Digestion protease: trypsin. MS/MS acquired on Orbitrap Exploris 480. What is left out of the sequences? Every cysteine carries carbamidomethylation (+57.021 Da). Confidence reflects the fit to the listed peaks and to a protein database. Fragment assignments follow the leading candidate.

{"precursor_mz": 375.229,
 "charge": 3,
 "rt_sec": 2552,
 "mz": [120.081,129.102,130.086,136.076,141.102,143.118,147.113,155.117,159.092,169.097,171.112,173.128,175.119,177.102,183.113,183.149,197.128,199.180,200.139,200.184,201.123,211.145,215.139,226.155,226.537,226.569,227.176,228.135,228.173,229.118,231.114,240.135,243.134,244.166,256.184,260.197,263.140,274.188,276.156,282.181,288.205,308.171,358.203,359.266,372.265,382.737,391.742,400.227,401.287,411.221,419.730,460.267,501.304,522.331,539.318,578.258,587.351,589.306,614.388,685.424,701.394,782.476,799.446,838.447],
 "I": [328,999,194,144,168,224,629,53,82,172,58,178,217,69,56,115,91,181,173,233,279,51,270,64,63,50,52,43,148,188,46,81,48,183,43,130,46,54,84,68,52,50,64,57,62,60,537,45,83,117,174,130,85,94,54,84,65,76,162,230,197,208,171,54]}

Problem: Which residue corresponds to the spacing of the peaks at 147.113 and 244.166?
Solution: The peaks are 97.053 apart, matching proline (P) with residue mass 97.053.

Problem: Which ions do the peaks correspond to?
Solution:
ion	m/z
y1-H2O+	129.102
y1-NH3+	130.086
y1+	147.113
a2+	201.123
y2-H2O+	226.155
b2+	229.118
y2+	244.166
LPA internal	282.181
y7-H2O++	382.737
y7++	391.742
ELPA internal	411.221
y4+	501.304
PALEK internal	539.318
y5+	614.388
y6+	685.424
y7+	782.476

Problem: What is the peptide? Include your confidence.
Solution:
- VELPALEKPK, 99%

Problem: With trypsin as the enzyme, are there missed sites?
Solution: The peptide contains none.

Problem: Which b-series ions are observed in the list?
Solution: b2.

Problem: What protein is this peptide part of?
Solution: Ferritin (Ferpe_0764, H9UBI8), residues 67 to 76.

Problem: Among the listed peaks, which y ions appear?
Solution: y1, y2, y4, y5, y6 and y7.